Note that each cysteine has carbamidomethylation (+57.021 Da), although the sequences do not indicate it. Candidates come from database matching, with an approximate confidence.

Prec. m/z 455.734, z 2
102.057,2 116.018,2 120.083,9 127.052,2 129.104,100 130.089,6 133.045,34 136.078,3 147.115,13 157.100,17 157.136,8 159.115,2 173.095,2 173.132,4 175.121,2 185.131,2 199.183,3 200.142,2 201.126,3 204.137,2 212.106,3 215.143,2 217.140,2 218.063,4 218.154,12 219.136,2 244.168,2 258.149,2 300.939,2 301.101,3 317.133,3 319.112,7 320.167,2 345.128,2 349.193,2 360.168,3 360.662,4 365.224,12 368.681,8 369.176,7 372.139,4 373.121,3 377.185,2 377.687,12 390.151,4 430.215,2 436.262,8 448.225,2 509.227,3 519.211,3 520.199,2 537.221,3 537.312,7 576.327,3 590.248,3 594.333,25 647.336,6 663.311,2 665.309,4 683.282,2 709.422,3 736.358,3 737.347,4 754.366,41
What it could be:
1. GVCGTAFAK (99%)
Modified residues: only the fixed ones | Backbone bonds with an ion: 7 of 8 | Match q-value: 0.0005 | Neutral mass: 909.453 Da
Labelled peaks:
120.083  Imm-F
129.104  a2
130.089  y1-17
133.045  Imm-C(cam)
147.115  y1
157.100  b2
173.095  internal TA
200.142  y2-18
201.126  y2-17
218.063  internal CG
218.154  y2
301.101  internal CGT-18
317.133  b3
319.112  internal CGT
320.167  internal TAF
365.224  y3
368.681  y7-18^2
369.176  y7-17^2
377.185  internal GTAF
377.687  y7^2
390.151  internal CGTA
436.262  y4
537.312  y5
576.327  y6-18
594.333  y6
736.358  y7-18
737.347  y7-17
754.366  y7

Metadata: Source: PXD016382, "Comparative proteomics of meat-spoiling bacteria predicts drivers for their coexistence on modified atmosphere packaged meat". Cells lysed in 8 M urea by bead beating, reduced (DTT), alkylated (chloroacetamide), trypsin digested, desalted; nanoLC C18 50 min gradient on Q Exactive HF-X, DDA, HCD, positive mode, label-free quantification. The sample: material: bacterial cells; medium: meat simulation medium; time: exponential growth phase. Proteolytic enzyme: trypsin. Run on Q Exactive HF-X, fragmented with HCD.